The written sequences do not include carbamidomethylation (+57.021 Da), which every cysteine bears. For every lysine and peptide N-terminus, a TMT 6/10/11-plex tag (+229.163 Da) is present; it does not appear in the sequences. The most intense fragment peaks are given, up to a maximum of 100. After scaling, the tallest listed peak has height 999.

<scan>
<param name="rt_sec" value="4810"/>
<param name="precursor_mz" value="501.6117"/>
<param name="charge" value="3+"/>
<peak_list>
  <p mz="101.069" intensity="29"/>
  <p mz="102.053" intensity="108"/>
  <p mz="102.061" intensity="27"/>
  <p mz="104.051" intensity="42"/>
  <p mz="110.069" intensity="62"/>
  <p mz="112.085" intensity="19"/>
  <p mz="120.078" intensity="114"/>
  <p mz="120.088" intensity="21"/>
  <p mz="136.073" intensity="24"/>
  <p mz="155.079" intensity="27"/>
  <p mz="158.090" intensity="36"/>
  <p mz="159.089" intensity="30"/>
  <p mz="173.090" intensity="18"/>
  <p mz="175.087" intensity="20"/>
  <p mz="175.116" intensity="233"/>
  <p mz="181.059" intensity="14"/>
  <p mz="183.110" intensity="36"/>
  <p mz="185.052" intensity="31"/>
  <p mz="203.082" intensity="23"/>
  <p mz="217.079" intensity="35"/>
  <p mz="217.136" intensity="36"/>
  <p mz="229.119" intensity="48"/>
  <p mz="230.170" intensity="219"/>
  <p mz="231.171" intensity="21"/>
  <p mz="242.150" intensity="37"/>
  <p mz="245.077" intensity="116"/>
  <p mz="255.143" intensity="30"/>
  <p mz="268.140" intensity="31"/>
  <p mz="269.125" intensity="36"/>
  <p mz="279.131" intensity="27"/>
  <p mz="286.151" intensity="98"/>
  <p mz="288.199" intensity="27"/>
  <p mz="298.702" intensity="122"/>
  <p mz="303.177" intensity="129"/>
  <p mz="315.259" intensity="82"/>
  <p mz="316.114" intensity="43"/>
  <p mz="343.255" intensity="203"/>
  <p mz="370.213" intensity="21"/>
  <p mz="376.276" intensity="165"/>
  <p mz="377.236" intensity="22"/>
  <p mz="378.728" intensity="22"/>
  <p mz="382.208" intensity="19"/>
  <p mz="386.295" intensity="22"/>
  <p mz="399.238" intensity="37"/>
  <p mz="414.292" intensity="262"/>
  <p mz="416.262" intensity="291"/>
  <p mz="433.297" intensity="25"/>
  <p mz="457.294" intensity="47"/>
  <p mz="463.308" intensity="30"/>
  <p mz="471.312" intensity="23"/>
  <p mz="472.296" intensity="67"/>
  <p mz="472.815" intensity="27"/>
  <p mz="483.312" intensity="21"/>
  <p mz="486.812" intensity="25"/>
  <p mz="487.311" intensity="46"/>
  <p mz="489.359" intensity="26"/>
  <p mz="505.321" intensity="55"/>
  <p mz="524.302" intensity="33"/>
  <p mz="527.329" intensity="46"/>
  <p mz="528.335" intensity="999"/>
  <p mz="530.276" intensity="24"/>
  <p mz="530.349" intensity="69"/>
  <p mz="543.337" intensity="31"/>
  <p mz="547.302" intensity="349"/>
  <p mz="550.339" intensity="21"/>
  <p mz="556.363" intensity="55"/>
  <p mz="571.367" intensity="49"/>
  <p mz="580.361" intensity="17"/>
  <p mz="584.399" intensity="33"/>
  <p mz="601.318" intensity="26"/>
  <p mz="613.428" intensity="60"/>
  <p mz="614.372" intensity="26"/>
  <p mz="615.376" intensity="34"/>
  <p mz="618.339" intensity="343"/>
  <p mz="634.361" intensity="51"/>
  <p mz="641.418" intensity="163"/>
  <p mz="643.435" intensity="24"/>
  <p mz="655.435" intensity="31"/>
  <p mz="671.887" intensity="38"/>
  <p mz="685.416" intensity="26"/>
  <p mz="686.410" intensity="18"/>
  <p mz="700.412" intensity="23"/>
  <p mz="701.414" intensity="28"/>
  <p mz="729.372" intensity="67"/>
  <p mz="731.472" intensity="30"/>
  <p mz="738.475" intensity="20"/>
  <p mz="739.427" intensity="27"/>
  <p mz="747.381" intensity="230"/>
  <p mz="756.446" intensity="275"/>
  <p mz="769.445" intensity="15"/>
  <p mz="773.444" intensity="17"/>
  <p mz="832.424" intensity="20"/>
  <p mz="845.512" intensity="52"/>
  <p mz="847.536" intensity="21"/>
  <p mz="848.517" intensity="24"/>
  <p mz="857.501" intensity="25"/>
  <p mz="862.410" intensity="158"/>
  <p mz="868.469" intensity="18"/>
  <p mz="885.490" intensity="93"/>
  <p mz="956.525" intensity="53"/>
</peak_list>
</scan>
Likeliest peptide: LANIDEAMLQR (prob. 0.99)
Precursor error: +0.5 ppm
Share of listed intensity explained: 62%
Cleavages seen: 9 of 10
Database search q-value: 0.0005
Species: Mus musculus
Annotated peaks:
528.335,b_3
547.302,y_4
618.339,y_5
416.262,y_3
756.446,b_5
414.292,b_2
747.381,y_6
230.170,intact tag
343.255,b_1
641.418,b_4
862.410,y_7
303.177,y_2
245.077,int(DE)
286.151,y_2-NH3
885.490,b_6
315.259,a_1
729.372,y_6-H2O
613.428,a_4
956.525,b_7
229.119,int(ID)
316.114,int(DEA)
104.051,immonium M
399.238,y_3-NH3
242.150,int(LQ)
158.090,y_1-NH3
601.318,y_5-NH3
530.276,y_4-NH3
386.295,a_2
868.469,b_6-NH3

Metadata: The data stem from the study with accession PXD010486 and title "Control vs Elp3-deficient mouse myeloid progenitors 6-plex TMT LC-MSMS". The biological source of the sample is Mus musculus. Digest: trypsin. The spectra were recorded on Q Exactive.